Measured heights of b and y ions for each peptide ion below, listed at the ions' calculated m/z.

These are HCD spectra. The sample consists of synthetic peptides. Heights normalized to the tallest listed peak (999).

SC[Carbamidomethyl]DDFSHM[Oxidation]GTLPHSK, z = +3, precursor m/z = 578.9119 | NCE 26
234.145	58	y2
248.070	261	b2
363.097	29	b3
443.726	29	y8++
468.257	116	y4
478.124	14	b4
512.256	72	y9++
555.772	72	y10++
629.306	145	y11++
686.819	174	y12++
739.410	72	y7
744.333	999	y13++
824.348	87	y14++
886.445	72	y8

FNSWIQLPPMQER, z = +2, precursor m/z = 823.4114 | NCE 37
175.119	90	y1
262.119	180	b2
349.151	120	b3
379.187	10	y6++
432.220	20	y3
535.230	10	b4
563.261	10	y4
660.313	100	y5
757.366	999	y6
870.450	240	y7
998.509	300	y8
1111.593	180	y9
1297.672	30	y10

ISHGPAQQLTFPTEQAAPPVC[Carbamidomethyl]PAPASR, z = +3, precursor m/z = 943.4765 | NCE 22
430.241	30	y4
477.745	10	y9++
526.271	999	y10++
561.790	60	y11++
598.331	50	y6
691.352	10	b7
754.381	20	b14++
758.361	40	y7
818.410	70	b15++
819.411	30	b8
824.909	80	y16++
853.928	180	b16++
889.447	240	b17++
898.443	30	y17++
932.495	30	b9
937.973	10	b18++
954.483	90	y9
1033.542	40	b10
1051.535	819	y10
1122.572	110	y11
1180.611	120	b11
1193.609	50	y12
1321.668	20	y13
1507.754	20	b14
1648.811	10	y16
1706.850	20	b16
1777.887	160	b17

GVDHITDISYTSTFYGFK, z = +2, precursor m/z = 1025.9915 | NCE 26
147.113	70	y1
294.181	80	y2
351.203	220	y3
409.183	619	b4
514.266	240	y4
522.267	789	b5
601.788	20	b11++
623.315	190	b6
661.334	110	y5
738.342	320	b7
762.382	90	y6
849.414	140	y7
851.426	360	b8
890.433	190	y15++
938.458	120	b9
947.947	200	y16++
950.462	180	y8
1101.521	40	b10
1113.525	190	y9
1200.557	579	y10
1202.569	50	b11
1313.641	260	y11
1428.668	260	y12
1529.716	999	y13
1537.717	30	b14
1642.800	280	y14
1700.780	70	b15
1904.870	30	b17

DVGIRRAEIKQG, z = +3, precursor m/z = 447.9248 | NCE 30
204.098	100	y2
215.103	50	b2
349.209	33	b6++
449.249	450	b8++
505.791	283	b9++
564.336	100	y10++
569.838	999	b10++